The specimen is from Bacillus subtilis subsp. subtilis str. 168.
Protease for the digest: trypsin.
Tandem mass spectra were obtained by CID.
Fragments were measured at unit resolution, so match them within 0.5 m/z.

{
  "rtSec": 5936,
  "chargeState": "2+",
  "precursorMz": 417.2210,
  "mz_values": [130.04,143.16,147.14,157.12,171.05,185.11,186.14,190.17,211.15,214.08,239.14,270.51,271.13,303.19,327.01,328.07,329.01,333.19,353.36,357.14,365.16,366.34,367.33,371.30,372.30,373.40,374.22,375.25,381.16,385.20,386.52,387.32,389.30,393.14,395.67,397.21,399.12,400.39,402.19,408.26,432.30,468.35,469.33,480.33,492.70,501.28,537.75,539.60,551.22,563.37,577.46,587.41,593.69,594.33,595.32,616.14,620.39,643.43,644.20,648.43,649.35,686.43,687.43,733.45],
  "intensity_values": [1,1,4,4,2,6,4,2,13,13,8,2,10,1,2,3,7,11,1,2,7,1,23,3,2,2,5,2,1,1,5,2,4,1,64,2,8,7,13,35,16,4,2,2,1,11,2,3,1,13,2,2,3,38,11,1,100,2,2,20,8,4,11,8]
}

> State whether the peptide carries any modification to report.
Yes - carbamylation on the N-terminus.

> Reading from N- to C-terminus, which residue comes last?
The residue is lysine (K).

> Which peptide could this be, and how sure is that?
[Carbamyl]-GIGMVWK [0.85]; alternatively another sequence or form [0.15]

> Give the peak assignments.
147.14 → y1
214.08 → b2
271.13 → b3
333.19 → y2
367.33 → y6 2+
374.22 → a4
402.19 → b4
408.26 → precursor-H2O 2+
432.30 → y3
501.28 → b5
563.37 → y4
620.39 → y5
687.43 → b6
733.45 → y6

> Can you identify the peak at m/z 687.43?
The ion at m/z 687.43 is b6, corresponding to the first 6 residues (GIGMVW), charge 1+.

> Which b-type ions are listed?
b2, b3, b4, b5 and b6.